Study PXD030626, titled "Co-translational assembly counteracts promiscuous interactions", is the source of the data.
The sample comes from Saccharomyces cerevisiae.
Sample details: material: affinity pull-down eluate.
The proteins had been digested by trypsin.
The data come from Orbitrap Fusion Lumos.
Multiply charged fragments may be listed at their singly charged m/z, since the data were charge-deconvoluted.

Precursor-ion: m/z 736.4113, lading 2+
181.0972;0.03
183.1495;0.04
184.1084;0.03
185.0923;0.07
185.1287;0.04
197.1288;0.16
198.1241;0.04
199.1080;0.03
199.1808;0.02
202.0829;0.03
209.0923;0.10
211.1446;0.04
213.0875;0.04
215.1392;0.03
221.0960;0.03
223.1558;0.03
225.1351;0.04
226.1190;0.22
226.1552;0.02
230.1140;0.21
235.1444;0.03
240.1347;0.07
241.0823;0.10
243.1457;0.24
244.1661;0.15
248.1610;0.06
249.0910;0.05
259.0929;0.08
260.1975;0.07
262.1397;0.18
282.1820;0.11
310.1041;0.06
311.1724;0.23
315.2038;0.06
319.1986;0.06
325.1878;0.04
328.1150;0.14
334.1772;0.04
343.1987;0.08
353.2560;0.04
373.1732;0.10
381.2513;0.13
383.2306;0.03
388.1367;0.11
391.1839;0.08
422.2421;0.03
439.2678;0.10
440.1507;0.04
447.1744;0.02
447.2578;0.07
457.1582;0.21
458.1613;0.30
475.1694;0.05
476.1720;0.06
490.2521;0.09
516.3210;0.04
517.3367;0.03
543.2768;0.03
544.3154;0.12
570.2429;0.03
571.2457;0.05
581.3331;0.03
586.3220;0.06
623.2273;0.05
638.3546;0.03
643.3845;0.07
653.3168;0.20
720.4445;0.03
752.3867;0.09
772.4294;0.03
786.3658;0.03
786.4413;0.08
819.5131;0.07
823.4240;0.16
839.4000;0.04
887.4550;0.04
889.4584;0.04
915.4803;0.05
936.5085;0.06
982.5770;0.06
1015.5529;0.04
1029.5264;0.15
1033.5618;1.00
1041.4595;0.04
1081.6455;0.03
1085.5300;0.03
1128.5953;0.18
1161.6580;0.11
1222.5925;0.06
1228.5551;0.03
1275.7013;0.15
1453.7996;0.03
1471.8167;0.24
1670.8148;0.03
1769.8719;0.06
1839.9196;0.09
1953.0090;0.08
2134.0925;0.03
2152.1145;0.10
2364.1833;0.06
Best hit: PVNKPIAVYVEDK
P(correct): 0.99
Next best: none found
Mods: none
Formula: C68H110N16O20
Calculated monoisotopic mass: 1470.8082 Da
Error: -0.1 ppm
Share of listed intensity explained: 43%
Source protein: Dihydrolipoyllysine-residue acetyltransferase component of pyruvate dehydrogenase complex, mitochondrial (LAT1, P12695)
Residues: 101-113
Species: Saccharomyces cerevisiae
Annotated peaks: 197.1288 (b2); 262.1397 (y2); 282.1820 (PIA internal); 311.1724 (b3); 334.1772 (AVY internal); 373.1732 (y3-18); 381.2513 (PIAV internal); 391.1839 (y3); 422.2421 (b4-17); 439.2678 (b4); 490.2521 (y4); 544.3154 (PIAVY internal); 581.3331 (y10^2+); 638.3546 (y11^2+); 643.3845 (PIAVYV internal); 653.3168 (y5); 720.4445 (b7); 752.3867 (y6); 819.5131 (b8); 823.4240 (y7); 936.5085 (y8); 982.5770 (b9); 1015.5529 (y9-18); 1033.5618 (y9); 1081.6455 (b10); 1161.6580 (y10); 1275.7013 (y11); 1471.8167 (parent)